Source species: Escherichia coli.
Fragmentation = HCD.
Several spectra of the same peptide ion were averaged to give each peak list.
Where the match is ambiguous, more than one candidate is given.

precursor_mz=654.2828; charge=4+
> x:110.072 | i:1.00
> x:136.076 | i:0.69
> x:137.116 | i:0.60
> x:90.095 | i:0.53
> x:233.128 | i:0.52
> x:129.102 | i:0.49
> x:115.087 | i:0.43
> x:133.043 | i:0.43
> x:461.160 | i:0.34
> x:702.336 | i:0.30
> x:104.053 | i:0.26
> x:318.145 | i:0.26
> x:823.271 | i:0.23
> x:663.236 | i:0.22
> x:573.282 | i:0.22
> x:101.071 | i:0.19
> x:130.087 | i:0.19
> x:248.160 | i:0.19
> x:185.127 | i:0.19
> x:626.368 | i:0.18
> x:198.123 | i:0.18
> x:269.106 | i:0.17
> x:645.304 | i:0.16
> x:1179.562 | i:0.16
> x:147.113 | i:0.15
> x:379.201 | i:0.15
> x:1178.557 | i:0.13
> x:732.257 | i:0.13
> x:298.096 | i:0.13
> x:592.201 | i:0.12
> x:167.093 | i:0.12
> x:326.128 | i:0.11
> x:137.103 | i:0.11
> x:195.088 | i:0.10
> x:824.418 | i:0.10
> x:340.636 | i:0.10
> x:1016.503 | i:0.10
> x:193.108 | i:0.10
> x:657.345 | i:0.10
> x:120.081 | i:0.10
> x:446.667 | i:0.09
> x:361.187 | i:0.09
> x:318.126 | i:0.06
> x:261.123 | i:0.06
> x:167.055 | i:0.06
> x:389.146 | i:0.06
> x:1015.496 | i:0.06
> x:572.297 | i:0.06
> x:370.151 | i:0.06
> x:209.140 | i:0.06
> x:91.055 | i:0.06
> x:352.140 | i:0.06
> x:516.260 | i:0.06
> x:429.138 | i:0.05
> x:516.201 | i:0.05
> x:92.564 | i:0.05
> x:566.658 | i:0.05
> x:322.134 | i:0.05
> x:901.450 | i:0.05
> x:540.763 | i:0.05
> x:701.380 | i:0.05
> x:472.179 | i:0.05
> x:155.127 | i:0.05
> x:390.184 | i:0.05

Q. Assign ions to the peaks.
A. y_1 +K 147.113, y_2 +T 248.160, y_3 +M 379.201, y_4 +H 516.260, y_5 +G 573.282, y_6 +K 701.380, y_8 +AE 901.450, y_9 +N 1015.496, y_10 +Y 1178.557, y_12++ +PQ 702.336, b_3 +YC[+57.0215]H 461.160, b_4 +M 592.201, b_5 +A 663.236, b_6 +C[+57.0215] 823.271, y_1-H2O 129.102, y_1-NH3 130.087, y_3-H2O 361.187, y_11-NH3++ 645.304, int(GH-CO) 167.093, int(GH) 195.088, int(PY-CO) 233.128, int(PY) 261.123, int(HM) 269.106, int(C[+57.0215]H) 298.096, int(PYG) 318.145, int(GHM) 326.128, int(HMT-H2O) 352.140, int(HMT) 370.151, int(C[+57.0215]HM) 429.138, imm(Q) 101.071, imm(M) 104.053, imm(H) 110.072, imm(C(cam)) 133.043, imm(Y) 136.076, y_10 iso1 1179.562

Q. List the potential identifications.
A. YC[+57.0215]HMAC[+57.0215]PYGAPQYNAEKGHMTK
Certainty: 99%